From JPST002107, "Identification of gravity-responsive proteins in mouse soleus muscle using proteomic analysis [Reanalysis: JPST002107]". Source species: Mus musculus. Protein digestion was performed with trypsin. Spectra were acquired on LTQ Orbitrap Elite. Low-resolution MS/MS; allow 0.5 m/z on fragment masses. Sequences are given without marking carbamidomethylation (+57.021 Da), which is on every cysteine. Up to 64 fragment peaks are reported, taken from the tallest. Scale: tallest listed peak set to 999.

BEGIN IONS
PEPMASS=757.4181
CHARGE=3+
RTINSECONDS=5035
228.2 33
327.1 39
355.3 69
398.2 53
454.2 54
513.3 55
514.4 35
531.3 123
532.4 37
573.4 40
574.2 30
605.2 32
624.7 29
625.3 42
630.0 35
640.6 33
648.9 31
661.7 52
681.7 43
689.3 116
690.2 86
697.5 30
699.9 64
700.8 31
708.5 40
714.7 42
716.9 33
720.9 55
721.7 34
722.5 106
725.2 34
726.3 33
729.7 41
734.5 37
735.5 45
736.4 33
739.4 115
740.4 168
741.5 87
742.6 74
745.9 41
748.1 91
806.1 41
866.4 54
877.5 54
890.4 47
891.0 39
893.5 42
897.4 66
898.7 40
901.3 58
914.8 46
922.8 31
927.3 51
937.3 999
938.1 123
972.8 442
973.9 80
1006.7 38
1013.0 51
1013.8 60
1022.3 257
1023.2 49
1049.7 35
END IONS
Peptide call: LIVAVEQEEIPRLQ[Deamidated]ALYER
Certainty: 55%
Alternatives: LIVAVEQ[Deamidated]EEIPRLQALYER (confidence 20%)
Same sequence; the site is what is uncertain.
Fragment annotation (best match): 625.3 = b6; 689.3 = b12++; 937.3 = y15++; 972.8 = y16++; 1022.3 = y17++; 1049.7 = y8